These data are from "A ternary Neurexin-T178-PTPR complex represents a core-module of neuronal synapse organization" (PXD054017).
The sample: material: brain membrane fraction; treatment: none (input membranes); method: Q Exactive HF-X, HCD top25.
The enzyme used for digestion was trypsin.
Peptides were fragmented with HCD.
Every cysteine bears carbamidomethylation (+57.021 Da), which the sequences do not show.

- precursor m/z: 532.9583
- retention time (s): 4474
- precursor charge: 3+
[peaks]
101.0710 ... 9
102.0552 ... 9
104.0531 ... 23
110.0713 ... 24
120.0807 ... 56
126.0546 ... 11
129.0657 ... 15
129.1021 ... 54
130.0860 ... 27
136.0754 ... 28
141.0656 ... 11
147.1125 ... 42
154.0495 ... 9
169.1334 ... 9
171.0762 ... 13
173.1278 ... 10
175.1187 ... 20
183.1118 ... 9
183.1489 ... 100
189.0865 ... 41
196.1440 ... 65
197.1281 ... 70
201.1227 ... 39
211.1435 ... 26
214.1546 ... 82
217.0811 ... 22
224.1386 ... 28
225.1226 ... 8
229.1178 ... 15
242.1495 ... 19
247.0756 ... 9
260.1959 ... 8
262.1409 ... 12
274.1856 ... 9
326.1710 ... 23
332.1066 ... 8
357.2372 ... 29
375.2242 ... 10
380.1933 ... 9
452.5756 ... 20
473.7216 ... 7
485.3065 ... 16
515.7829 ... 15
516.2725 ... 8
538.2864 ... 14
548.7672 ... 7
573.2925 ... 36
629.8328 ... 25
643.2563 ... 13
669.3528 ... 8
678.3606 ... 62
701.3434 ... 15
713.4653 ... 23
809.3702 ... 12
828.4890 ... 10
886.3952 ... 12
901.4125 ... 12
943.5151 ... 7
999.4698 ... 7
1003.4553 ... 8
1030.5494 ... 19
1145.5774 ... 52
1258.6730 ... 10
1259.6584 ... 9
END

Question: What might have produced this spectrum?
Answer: QLPIDSDDSRPLLK (confident)

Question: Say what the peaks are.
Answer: 101.0710 [a1], 129.1021 [y1-H2O], 130.0860 [y1-NH3], 147.1125 [y1], 214.1546 [a2], 224.1386 [b2-H2O], 225.1226 [b2-NH3], 242.1495 [b2], 260.1959 [y2], 326.1710 [internal PID], 357.2372 [y6++], 452.5756 [y12+++], 515.7829 [y9++], 573.2925 [y10++], 629.8328 [y11++], 643.2563 [internal PIDSDD], 678.3606 [y12++], 713.4653 [y6], 828.4890 [y7], 943.5151 [y8], 1030.5494 [y9], 1145.5774 [y10], 1258.6730 [y11], 1259.6584 [y11 M+1]